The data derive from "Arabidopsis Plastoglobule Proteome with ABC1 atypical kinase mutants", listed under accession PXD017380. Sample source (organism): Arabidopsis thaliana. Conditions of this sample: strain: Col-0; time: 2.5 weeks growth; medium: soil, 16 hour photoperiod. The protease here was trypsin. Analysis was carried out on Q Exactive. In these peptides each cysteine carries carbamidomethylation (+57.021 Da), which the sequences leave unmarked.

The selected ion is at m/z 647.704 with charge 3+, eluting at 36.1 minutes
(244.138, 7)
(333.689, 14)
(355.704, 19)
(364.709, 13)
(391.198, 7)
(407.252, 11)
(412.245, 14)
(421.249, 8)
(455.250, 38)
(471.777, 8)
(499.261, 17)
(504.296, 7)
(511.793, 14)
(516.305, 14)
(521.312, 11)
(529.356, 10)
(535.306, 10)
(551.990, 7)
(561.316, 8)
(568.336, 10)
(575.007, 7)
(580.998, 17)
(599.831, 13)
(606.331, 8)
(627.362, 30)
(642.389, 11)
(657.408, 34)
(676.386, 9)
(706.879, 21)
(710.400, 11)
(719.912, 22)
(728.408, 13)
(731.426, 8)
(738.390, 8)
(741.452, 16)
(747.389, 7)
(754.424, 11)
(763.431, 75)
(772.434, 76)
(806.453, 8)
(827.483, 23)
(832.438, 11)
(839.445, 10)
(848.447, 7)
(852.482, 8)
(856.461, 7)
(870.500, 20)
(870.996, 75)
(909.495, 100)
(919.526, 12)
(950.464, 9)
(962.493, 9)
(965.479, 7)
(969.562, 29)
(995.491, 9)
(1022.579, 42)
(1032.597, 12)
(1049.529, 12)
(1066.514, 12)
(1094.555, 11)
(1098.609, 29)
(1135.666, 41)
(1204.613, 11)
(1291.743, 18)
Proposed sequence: SISKSFGVLIHDQGIALR - 0.99
Formula: C87H145N25O25; Monoisotopic mass: 1940.0843 Da; Matched intensity: 56%; Protein match: 2-Cys peroxiredoxin BAS1, chloroplastic (BAS1, Q96291); Residues: 178-195; Taxon: Arabidopsis thaliana
Peak annotations:
y8	909.495
y7	772.434
y16^2	870.996
y14^2	763.431
y9	1022.579
y10	1135.666
y8^2	455.250
y6	657.408
y15^2	827.483
y13^2	719.912
b13^2	706.879
y12	1291.743
y16^3	580.998
y9^2	511.793
b9	919.526
y7-H2O	754.424
y10^2	568.336
y5	529.356
b8	806.453
y15^3	551.990
int SFGV	391.198